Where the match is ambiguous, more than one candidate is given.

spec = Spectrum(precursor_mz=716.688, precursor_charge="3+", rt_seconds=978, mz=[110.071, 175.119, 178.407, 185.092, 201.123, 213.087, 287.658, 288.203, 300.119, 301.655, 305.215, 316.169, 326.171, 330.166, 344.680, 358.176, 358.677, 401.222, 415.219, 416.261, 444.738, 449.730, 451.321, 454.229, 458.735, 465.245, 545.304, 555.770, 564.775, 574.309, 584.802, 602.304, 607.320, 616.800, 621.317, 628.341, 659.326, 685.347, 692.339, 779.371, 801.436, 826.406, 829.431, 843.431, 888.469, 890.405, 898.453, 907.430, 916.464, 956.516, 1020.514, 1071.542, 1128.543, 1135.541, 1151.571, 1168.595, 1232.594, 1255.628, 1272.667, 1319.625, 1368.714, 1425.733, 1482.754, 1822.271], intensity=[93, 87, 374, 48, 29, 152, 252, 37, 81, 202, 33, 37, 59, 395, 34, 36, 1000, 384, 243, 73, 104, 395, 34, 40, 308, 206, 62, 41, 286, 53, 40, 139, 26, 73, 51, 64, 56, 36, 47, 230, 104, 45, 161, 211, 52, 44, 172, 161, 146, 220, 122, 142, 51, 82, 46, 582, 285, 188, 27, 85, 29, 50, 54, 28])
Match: (+304.21)-C(+57.02)HGGLSPDLQSM(+15.99)EQIR
Assignment confidence: 99%
Alternative assignments: n/a
Modifications: a TMTpro tag on the N-terminus, carbamidomethylation on C1 and oxidation on M12
Matched intensity: 84%
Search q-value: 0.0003
Observed mass: 2147.042 Da
Order taken from the database: none
Fragment annotation:
175.119 → y1
288.203 → y2
416.261 → y3
545.304 → y4
692.339 → y5
779.371 → y6
907.430 → y7
1020.514 → y8
1135.541 → y9
1232.594 → y10
616.800 → y10++
1319.625 → y11
465.245 → b1
602.304 → b2
301.655 → b2++
659.326 → b3
330.166 → b3++
358.677 → b4++
829.431 → b5
415.219 → b5++
916.464 → b6
458.735 → b6++
1128.543 → b8
564.775 → b8++
621.317 → b9++
685.347 → b10++
628.341 → y5-CH4SO
843.431 → y7-CH4SO
890.405 → y7-NH3
956.516 → y8-CH4SO
1071.542 → y9-CH4SO
1168.595 → y10-CH4SO
584.802 → y10-CH4SO++
1255.628 → y11-CH4SO
1368.714 → y12-CH4SO
1425.733 → y13-CH4SO
1482.754 → y14-CH4SO
898.453 → b6-H2O
449.730 → b6-H2O++
555.770 → b8-H2O++
574.309 → a2
801.436 → a5
888.469 → a6
185.092 → int(SP)
201.123 → int(LS)
213.087 → int(PD)
300.119 → int(SPD)
326.171 → int(PDL)
454.229 → int(PDLQ)
110.071 → H immonium
305.215 → cleaved tag

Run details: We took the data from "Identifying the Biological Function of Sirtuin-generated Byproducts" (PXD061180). Sample: Homo sapiens. Sample details: strain: HCT116; material: cell lysate; extract: soluble fraction after 48-58 °C heat gradient; multiplexed treatments: water control, O-acetyl-ADP-ribose, ADP-ribose, nicotinamide, NAD, AMP (1 mM each). Digestion enzyme: trypsin. Mass spectrometer: Orbitrap Fusion Lumos. Fragmentation method: HCD.